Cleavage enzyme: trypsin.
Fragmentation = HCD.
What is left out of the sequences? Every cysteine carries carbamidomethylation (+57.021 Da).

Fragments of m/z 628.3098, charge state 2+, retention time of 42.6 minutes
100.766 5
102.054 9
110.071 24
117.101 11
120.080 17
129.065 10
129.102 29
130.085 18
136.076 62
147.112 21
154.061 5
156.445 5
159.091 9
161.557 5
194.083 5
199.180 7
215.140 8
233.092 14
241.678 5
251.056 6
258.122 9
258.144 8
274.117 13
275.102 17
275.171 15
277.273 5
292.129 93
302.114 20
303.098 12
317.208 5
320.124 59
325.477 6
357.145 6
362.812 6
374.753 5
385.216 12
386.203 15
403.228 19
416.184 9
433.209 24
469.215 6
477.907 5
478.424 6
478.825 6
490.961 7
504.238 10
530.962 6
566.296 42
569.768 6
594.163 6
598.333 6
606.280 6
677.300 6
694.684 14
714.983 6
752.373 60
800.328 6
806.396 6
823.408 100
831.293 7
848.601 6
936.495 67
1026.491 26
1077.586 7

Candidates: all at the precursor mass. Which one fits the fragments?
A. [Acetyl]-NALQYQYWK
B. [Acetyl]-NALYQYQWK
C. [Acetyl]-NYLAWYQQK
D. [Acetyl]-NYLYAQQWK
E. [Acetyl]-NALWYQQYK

Candidate C: [Acetyl]-NYLAWYQQK.

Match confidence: 99%
Peak identities:
147.112	y1
275.171	y2
403.228	y3
566.296	y4
752.373	y5
823.408	y6
936.495	y7
320.124	b2
433.209	b3
129.102	y1-18
130.085	y1-17
258.144	y2-17
386.203	y3-17
302.114	b2-18
303.098	b2-17
416.184	b3-17
129.065	a1
292.129	a2
258.122	internal AW
136.076	imm. Y
159.091	imm. W